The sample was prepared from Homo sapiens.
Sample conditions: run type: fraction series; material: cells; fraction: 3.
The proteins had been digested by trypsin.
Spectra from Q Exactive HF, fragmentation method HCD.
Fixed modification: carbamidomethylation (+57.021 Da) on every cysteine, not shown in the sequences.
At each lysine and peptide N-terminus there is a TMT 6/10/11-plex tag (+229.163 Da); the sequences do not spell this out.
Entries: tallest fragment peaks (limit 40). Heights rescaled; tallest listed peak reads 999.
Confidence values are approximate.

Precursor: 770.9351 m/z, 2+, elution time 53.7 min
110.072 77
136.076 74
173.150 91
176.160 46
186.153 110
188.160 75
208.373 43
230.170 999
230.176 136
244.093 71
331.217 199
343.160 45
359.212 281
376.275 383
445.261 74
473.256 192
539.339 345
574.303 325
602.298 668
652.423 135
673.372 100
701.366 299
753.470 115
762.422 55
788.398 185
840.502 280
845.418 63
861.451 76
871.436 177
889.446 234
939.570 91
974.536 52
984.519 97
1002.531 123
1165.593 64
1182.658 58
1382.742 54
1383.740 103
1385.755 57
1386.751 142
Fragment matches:
136.076	Y immonium
230.170	whole tag
244.093	internal NE
331.217	a1
343.160	internal NEV
359.212	b1
376.275	y1
445.261	a2
473.256	b2
539.339	y2
574.303	a3
602.298	b3
652.423	y3
673.372	a4
701.366	b4
753.470	y4
762.422	prec-NH3^2+
788.398	b5
840.502	y5
861.451	a6
871.436	b6-H2O
889.446	b6
939.570	y6
974.536	a7
984.519	b7-H2O
1002.531	b7
1165.593	b8
1182.658	y8
Leading candidate: ENEVSTLYK
Match confidence: 99%
Runners-up: none
PTMs: only the fixed ones; Molecular formula: C63[13C]8H115N13[15N]2O22; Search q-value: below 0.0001; Organism: Homo sapiens; Measured neutral mass: 1539.856 Da